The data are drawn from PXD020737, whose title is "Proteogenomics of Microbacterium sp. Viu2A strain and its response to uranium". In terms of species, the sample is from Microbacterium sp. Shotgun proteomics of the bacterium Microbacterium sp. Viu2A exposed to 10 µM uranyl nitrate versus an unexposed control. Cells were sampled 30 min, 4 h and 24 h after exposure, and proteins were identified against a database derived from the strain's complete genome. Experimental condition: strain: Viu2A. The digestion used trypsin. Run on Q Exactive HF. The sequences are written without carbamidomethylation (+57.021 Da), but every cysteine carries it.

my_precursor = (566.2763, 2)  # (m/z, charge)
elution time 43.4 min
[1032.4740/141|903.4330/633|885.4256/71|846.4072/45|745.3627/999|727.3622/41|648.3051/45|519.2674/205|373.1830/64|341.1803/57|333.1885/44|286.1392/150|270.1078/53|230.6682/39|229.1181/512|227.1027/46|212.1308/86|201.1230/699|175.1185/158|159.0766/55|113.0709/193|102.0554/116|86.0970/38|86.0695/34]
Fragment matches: 175.1185 (y(1) +R), 333.1885 (y(3) +AS), 519.2674 (y(4) +W), 648.3051 (y(5) +E), 745.3627 (y(6) +P), 373.1830 (y(6)^2), 846.4072 (y(7) +T), 903.4330 (y(8) +G), 1032.4740 (y(9) +E), 229.1181 (b(2) +VE), 286.1392 (b(3) +G), 885.4256 (y(8)-H2O), 201.1230 (a(2)), 159.0766 (internal GT), 227.1027 (internal PE), 102.0554 (immonium E)
Sequence: VEGTPEWASR
ID confidence: very strong
Could also be: nothing close
PTMs: none
Molecular formula: C49H74N14O17
Monoisotopic mass: 1130.5356 Da
Precursor error: +2.1 ppm
Backbone bonds with an ion: 8 of 9
Measured neutral mass: 1130.538 Da
Residues whose order the peaks leave open: A8-S9